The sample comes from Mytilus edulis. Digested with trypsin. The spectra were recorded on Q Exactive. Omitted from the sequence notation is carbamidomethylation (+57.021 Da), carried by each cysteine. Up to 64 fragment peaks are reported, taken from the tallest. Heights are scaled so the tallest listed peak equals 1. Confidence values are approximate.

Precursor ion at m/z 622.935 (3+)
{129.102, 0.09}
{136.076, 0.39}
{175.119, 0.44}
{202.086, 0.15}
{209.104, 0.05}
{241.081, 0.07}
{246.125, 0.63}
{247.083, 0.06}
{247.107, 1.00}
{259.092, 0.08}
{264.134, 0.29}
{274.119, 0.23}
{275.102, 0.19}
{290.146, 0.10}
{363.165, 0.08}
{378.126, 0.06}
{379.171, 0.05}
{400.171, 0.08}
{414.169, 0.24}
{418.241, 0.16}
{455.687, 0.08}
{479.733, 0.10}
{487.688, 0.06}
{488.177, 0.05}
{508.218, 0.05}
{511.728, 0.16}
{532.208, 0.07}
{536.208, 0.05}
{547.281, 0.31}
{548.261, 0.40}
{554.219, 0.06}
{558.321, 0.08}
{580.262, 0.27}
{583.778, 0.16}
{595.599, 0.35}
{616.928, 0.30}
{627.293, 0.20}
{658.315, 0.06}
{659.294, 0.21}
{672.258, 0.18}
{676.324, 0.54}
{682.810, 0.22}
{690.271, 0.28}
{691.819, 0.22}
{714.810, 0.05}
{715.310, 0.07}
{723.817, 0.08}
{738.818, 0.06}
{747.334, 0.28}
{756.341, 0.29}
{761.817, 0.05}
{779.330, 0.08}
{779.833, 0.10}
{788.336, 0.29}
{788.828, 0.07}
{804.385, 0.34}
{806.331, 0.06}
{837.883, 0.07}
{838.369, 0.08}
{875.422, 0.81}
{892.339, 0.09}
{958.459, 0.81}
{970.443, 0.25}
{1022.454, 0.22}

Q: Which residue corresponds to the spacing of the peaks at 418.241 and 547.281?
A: Observed 129.040, residue mass 129.043, matched to glutamate (E).

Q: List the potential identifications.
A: QYEESAHM(ox)AQEEKDR
Conf.: firm, 99%

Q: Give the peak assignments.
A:
136.076 → immonium Y
175.119 → y1+
209.104 → int AH
241.081 → int EE-H2O
259.092 → int EE
264.134 → a2+
274.119 → b2-H2O+
275.102 → b2-NH3+
290.146 → y2+
414.169 → b7-H2O++
418.241 → y3+
479.733 → y8-CH4SO++
487.688 → b8-H2O++
488.177 → b8-NH3++
511.728 → y8++
532.208 → b9++
547.281 → y4+
548.261 → y9-CH4SO++
580.262 → y9++
616.928 → parent-H2O+++
627.293 → y11-CH4SO++
658.315 → y5-H2O+
659.294 → y11++
676.324 → y5+
690.271 → b6-H2O+
691.819 → y12-CH4SO++
714.810 → y12-H2O++
715.310 → y12-NH3++
723.817 → y12++
756.341 → y13-CH4SO++
779.330 → y13-H2O++
779.833 → y13-NH3++
788.336 → y13++
804.385 → y6+
875.422 → y7+
958.459 → y8-CH4SO+
1022.454 → y8+

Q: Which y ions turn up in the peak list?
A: y1, y2, y3, y4, y5, y6, y7, y8, y9, y11, y12 and y13.

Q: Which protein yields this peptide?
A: RDX (MEDL_36806, A0A8S3T3C9), residues 395 to 409.